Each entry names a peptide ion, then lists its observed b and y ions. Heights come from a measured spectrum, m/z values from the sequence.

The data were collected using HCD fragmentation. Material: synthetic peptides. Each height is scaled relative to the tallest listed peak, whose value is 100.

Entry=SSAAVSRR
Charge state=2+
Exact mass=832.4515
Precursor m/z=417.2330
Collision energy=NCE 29
Peak m/z	rel_int	Ion
175.071	30	b2+
175.119	100	y1+
246.108	33	b3+
294.682	22	y5++
317.146	38	b4+
330.201	44	y6++
373.717	37	y7++
418.252	9	y3+
517.320	16	y4+
588.358	16	y5+
659.347	29	b7+
END

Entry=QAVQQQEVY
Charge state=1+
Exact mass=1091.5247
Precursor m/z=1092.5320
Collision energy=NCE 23
Peak m/z	rel_int	Ion
299.171	4	b3+
427.230	8	b4+
538.251	22	y4+
555.289	25	b5+
666.309	37	y5+
683.347	22	b6+
794.368	25	y6+
812.390	49	b7+
893.436	20	y7+
911.458	100	b8+
END

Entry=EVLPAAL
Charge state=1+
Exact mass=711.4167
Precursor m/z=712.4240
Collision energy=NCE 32
Peak m/z	rel_int	Ion
203.139	25	y2+
229.118	36	b2+
274.176	7	y3+
342.202	5	b3+
371.229	100	y4+
484.313	16	y5+
510.292	17	b5+
END

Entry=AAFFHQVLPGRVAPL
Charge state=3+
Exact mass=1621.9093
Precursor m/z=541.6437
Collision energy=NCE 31
Peak m/z	rel_int	Ion
132.102	18	y1+
143.081	8	b2+
229.155	21	y2+
290.150	2	b3+
351.672	3	b6++
355.221	20	y7++
401.206	2	b7++
574.277	4	b5+
593.856	5	y11++
612.383	4	y6+
612.835	3	b11++
662.370	4	b12++
667.391	2	y12++
697.888	11	b13++
702.336	12	b6+
709.436	100	y7+
740.925	6	y13++
776.443	2	y14++
801.404	27	b7+
822.520	7	y8+
914.488	5	b8+
921.588	3	y9+
1049.647	3	y10+
END

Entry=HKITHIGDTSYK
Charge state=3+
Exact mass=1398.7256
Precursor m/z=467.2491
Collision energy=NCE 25
Peak m/z	rel_int	Ion
147.113	25	y1+
309.180	75	b5++
365.722	88	b6++
392.198	12	y7++
451.746	25	b8++
498.256	25	y4+
545.786	12	b10++
567.793	25	y10++
617.352	25	b5+
627.317	12	b11++
631.841	38	y11++
670.304	100	y6+
783.388	38	y7+
END

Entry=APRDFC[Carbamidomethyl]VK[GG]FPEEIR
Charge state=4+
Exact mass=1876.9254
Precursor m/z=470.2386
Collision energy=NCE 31
Peak m/z	rel_int	Ion
169.097	1	b2+
175.119	13	y1+
220.616	3	b4++
288.203	17	y2+
294.150	3	b5++
322.174	32	y5++
363.515	1	b8+++
374.166	8	b6++
395.708	4	y6++
417.246	38	y3+
423.700	1	b7++
440.225	12	b4+
516.777	9	y7++
544.769	9	b8++
546.288	31	y4+
566.311	6	y8++
587.294	15	b5+
602.970	1	y13+++
618.303	4	b9++
643.341	100	y5+
646.327	2	y9++
731.351	1	b11++
747.324	19	b6+
790.409	29	y6+
846.393	16	b7+
1032.547	3	y7+
1088.531	1	b8+
END

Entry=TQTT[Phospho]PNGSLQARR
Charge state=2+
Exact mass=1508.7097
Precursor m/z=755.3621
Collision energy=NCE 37
Peak m/z	rel_int	Ion
175.119	23	y1+
230.114	26	b2+
331.161	5	b3+
394.230	4	y7++
451.252	3	y8++
499.778	100	y9++
787.453	4	y7+
901.496	3	y8+
998.549	10	y9+
END

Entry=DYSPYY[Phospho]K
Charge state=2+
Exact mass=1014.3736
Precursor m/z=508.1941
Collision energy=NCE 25
Peak m/z	rel_int	Ion
147.113	2	y1+
279.098	50	b2+
325.633	18	y4++
366.130	16	b3+
369.149	20	y5++
390.142	10	y2+
553.206	15	y3+
650.259	100	y4+
737.291	87	y5+
END

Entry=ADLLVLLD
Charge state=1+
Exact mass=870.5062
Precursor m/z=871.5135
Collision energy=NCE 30
Peak m/z	rel_int	Ion
187.071	2	b2+
247.129	13	y2+
300.155	100	b3+
360.213	3	y3+
413.239	94	b4+
459.281	3	y4+
512.308	74	b5+
625.392	24	b6+
END

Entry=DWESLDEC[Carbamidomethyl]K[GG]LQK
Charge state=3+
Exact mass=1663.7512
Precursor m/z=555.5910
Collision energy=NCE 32
Peak m/z	rel_int	Ion
147.113	100	y1+
275.171	31	y2+
302.114	75	b2+
388.255	28	y3+
460.237	8	y6++
517.750	14	y7++
574.292	15	y8++
617.808	18	y9++
630.393	29	y4+
790.424	60	y5+
919.467	45	y6+
1034.494	83	y7+
END

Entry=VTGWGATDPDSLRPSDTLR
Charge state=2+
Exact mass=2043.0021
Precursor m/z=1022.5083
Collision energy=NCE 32
Peak m/z	rel_int	Ion
175.119	8	y1+
389.251	18	y3+
522.793	18	y9++
572.283	2	b6+
628.833	100	y11++
688.362	8	y6+
788.357	5	b8+
1044.580	4	y9+
1256.659	5	y11+
1356.654	1	b13+
1655.766	5	b16+
END

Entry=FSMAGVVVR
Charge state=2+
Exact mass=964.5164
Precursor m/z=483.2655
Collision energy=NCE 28
Peak m/z	rel_int	Ion
175.119	11	y1+
235.108	39	b2+
274.187	3	y2+
366.148	9	b3+
366.215	10	y7++
373.256	17	y3+
409.731	2	y8++
437.185	5	b4+
472.324	10	y4+
529.346	92	y5+
600.383	100	y6+
731.423	94	y7+
818.455	58	y8+
END

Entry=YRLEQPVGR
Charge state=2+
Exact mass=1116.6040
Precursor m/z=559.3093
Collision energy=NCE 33
Peak m/z	rel_int	Ion
175.119	72	y1+
232.140	22	y2+
320.172	38	b2+
331.209	5	y3+
345.682	28	b5++
394.208	16	b6++
428.262	86	y4+
433.256	6	b3+
443.743	3	b7++
477.778	22	y8++
556.320	72	y5+
562.298	67	b4+
685.363	44	y6+
690.357	95	b5+
787.410	3	b6+
798.447	100	y7+
886.478	23	b7+
943.500	25	b8+
END